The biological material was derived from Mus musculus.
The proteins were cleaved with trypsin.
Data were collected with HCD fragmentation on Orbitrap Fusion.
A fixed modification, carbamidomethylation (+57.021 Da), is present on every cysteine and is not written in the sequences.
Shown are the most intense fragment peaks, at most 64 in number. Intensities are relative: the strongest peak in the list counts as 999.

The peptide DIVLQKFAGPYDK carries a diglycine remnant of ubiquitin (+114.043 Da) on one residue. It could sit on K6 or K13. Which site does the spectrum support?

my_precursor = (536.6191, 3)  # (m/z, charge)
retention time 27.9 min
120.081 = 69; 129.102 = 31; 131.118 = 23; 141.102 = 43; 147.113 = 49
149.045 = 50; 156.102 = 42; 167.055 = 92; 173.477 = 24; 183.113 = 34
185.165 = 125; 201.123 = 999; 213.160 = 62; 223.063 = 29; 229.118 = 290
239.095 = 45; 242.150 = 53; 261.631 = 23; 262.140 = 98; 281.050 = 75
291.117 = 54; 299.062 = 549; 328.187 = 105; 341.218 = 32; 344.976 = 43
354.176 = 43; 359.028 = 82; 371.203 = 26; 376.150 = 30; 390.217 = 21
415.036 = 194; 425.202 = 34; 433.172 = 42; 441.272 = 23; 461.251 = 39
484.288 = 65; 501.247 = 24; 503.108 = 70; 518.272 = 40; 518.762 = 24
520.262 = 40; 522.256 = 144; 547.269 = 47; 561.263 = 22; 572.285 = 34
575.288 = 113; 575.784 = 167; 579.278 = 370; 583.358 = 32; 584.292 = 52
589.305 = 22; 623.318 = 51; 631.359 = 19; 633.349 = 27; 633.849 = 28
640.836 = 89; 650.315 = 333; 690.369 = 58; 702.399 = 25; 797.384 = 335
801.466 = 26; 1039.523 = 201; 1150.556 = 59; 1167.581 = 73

The peptide is DIVLQK(+114.04)FAGPYDK; the site is K6. There is a fit between y5 at 579.278, y6 at 650.315 and y7 at 797.384 and K6, and none between y5 at 579.278, y6 at 650.315 and y7 at 797.384 and K13.

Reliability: firm
Annotated peaks: {"201.123": "a2", "579.278": "y5", "797.384": "y7", "650.315": "y6", "229.118": "b2", "1039.523": "y8", "575.784": "y9-17^2+", "522.256": "y4", "185.165": "int(IV-28)", "575.288": "y9-18^2+", "328.187": "b3", "262.140": "y2", "640.836": "y10^2+", "1167.581": "y9", "120.081": "imm F", "484.288": "int(LQK(+114.04))", "213.160": "int(IV)", "1150.556": "y9-17", "690.369": "y11^2+", "242.150": "int(LQ)", "584.292": "y9^2+", "147.113": "y1", "433.172": "int(GPYD)", "520.262": "y8^2+", "518.272": "int(QK(+114.04)F)", "461.251": "int(K(+114.04)FA)", "425.202": "y3", "583.358": "int(VLQK(+114.04))", "341.218": "int(VLQ)", "129.102": "y1-18", "376.150": "int(PYD)", "371.203": "int(QK(+114.04))", "261.631": "y4^2+", "441.272": "b4", "561.263": "y5-18", "589.305": "int(QK(+114.04)FA)", "390.217": "int(K(+114.04)F)", "631.359": "int(LQK(+114.04)F)"}